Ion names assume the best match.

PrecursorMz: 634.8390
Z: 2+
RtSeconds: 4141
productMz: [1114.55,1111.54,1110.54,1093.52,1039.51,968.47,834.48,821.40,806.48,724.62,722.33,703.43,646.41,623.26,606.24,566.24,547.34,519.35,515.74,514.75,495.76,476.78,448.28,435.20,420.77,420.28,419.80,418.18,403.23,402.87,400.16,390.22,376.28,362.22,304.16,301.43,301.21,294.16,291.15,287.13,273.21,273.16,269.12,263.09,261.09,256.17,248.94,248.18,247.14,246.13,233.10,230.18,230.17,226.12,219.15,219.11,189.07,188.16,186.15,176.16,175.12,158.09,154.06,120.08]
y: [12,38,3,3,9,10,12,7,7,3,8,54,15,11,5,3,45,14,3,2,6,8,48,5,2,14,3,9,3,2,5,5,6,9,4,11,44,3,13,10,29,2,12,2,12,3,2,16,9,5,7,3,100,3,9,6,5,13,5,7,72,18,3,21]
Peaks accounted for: 175.12 = y1, 304.16 = y2, 435.20 = y3, 566.24 = y4, 623.26 = y5, 722.33 = y6, 821.40 = y7, 968.47 = y8, 301.21 = b1, 448.28 = b2, 547.34 = b3, 646.41 = b4, 703.43 = b5, 834.48 = b6, 158.09 = y1-17, 287.13 = y2-17, 418.18 = y3-17, 606.24 = y5-17, 273.21 = a1, 420.28 = a2, 519.35 = a3, 806.48 = a6, 189.07 = int. GM, 219.15 = int. FV-28, 233.10 = int. ME-28, 247.14 = int. FV, 256.17 = int. VVG, 261.09 = int. ME, 263.09 = int. MM, 403.23 = int. FVVG, 120.08 = imm(F), 230.17 = whole tag
Matches:
1) [+229.1629]-AFVVGMMER 0.99
Molecular formula: C53[13C]4H94N13[15N]O14S2
Backbone bonds with an ion: 8 of 8
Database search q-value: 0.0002
Source protein: von Willebrand factor (Vwf, Q8CIZ8)
Residues: 1298-1306

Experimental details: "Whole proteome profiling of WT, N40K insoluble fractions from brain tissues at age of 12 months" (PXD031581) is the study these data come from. Source species: Mus musculus. Insoluble proteome of hippocampus from 12-month-old wild-type and N40K transgenic mice (splicing-related Alzheimer's disease model) was profiled to find protein changes in insoluble fractions. Samples were TMT-multiplexed and fractionated by basic pH reverse-phase chromatography before LC-MS/MS. Sample details: run type: fraction series; material: hippocampus; time: 12 months of age; extract: RIPA-insoluble fraction (8 M urea, 2% SDS); tmt mix: wild type and N40K transgenic; fraction: 30. The protein sample was treated with trypsin for digestion. Instrument: Q Exactive HF, HCD.